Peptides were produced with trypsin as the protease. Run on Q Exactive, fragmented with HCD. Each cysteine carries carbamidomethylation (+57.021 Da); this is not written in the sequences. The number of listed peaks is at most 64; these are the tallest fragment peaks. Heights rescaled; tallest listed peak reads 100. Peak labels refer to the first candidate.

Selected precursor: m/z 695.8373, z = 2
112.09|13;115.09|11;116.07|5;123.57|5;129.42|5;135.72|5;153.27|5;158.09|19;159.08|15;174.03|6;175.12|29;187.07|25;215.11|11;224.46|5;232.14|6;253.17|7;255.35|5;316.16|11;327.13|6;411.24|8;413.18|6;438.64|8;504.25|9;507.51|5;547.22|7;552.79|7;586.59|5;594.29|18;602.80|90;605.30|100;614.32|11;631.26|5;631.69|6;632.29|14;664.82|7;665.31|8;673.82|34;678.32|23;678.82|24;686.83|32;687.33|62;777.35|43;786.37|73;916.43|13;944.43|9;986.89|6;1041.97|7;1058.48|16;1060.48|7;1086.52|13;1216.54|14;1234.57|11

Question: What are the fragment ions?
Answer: 175.12 -> y1 | 232.14 -> y2 | 504.25 -> y5 | 605.30 -> y6 | 777.35 -> y8 | 602.80 -> y12^2 | 187.07 -> b2 | 614.32 -> b6 | 786.37 -> b8 | 944.43 -> b10 | 1058.48 -> b11 | 1216.54 -> b13 | 158.09 -> y1-17 | 215.11 -> y2-17 | 316.16 -> y3-17 | 916.43 -> y9-17 | 1086.52 -> y11-17 | 594.29 -> y12-17^2 | 327.13 -> b4-18 | 159.08 -> a2 | 686.83 -> p-18^2 | 687.33 -> p-17^2 | 112.09 -> imm. R-17

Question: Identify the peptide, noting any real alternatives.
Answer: GETGLRGDTGNTGR (99%)

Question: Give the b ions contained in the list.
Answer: b2, b6, b8, b10, b11 and b13.